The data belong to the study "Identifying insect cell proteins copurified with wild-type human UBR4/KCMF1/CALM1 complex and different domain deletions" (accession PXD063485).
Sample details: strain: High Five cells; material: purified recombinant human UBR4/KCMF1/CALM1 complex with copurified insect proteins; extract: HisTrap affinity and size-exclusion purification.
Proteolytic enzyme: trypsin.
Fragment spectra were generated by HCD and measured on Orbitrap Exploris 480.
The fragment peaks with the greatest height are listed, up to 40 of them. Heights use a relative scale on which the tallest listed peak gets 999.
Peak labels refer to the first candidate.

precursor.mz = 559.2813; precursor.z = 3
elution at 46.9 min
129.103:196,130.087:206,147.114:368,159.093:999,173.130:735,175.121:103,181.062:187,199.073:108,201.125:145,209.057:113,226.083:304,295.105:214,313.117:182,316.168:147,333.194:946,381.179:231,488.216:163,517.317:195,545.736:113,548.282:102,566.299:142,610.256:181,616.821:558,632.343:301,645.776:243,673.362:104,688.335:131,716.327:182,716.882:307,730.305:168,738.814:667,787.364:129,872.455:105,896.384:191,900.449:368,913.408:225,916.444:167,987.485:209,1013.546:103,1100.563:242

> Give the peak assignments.
147.114,y1 +K
333.194,y2 +W
517.317,y4 +AI
632.343,y5 +D
566.299,y9^2+
616.821,y10^2+ +T
673.362,y11^2+ +L
716.882,y12^2+ +S
129.103,y1-H2O
130.087,y1-NH3
316.168,y2-NH3
226.083,b2-H2O
313.117,b3-H2O
913.408,b8-H2O
173.130,internal SL-CO
201.125,internal SL
488.216,internal TRDD
159.093,imm W

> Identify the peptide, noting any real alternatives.
ENSLTRDDLDAIWK
Certainty: 99%

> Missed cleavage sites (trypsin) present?
1 in total, after R6.

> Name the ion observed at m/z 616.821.
The peak at m/z 616.821 is the ion y10^2+, which here means the last 10 residues (TRDDLDAIWK), charge 2+.

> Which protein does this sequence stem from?
ubiquitinyl hydrolase 1 (LOC113492721, A0A7E5VD15), residues 435 to 448.

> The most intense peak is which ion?
The signal at m/z 159.093 is annotated imm W: the immonium ion of tryptophan.